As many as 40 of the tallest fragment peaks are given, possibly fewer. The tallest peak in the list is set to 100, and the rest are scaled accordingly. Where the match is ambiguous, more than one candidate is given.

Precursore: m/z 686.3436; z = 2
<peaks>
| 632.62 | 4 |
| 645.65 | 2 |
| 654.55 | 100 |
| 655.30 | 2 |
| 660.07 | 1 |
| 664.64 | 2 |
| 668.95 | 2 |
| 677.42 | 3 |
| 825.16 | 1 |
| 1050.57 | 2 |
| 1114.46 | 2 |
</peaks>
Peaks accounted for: {"677.42": "precursor-H2O²⁺", "1114.46": "y11"}
Best candidate: TRGPAPSAM(ox)PQSR
Certainty: weak
Precursor neutral mass: 1370.673 Da

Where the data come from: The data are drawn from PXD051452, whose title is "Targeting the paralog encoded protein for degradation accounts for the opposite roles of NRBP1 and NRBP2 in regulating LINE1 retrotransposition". Sample: Homo sapiens. Sample details: strain: MCF-7; material: cells; extract: immunoprecipitate, in-gel trypsin digest. Digest: trypsin. The fragment scans are low resolution (about ±0.5 m/z).